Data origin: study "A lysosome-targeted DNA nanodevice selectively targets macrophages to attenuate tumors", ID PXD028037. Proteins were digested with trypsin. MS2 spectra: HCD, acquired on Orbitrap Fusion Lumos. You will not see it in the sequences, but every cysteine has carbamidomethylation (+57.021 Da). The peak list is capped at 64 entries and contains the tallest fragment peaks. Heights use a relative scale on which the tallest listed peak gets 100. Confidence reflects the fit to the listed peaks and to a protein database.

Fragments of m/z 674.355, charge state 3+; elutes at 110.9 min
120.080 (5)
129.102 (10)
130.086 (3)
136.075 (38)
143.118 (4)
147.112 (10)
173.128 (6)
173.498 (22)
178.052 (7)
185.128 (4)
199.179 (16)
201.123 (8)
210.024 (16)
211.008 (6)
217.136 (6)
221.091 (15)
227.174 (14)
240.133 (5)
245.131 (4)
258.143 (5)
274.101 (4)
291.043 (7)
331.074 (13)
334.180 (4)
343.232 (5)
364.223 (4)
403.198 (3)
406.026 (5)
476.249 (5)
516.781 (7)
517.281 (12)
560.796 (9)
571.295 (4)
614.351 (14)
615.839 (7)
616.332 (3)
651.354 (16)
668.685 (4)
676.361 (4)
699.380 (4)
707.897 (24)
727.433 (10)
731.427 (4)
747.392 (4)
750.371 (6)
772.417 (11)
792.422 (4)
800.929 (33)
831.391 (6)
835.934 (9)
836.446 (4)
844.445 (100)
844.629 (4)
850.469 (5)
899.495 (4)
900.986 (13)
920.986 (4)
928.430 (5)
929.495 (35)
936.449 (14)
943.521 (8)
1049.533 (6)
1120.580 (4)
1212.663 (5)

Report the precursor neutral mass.
(m/z − 1.00728) × 3 = 2020.043 Da.

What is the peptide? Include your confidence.
YGISGELAMRPVASLSGGQK (high)

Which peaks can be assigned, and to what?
{"y1-H2O": 129.102, "y1-NH3": 130.086, "imm Y": 136.075, "y1": 147.112, "internal-IS-CO": 173.128, "internal-LA": 185.128, "internal-IS": 201.123, "b2": 221.091, "y2-NH3": 258.143, "internal-SGE": 274.101, "b3": 334.180, "b4-H2O": 403.198, "y5": 476.249, "y12++": 615.839, "y13++": 651.354, "precursor-NH3+++": 668.685, "y7": 676.361, "y14-NH3++": 699.380, "y14++": 707.897, "y8": 747.392, "y15++": 772.417, "y16-NH3++": 792.422, "y16++": 800.929, "y17-NH3++": 835.934, "y17++": 844.445, "y18++": 900.986, "y19-NH3++": 920.986, "y19++": 929.495, "y10": 943.521, "y12-H2O": 1212.663}

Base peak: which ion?
m/z 844.445 is identified as y17++, representing the last 17 residues (SGELAMRPVASLSGGQK), charge 2+.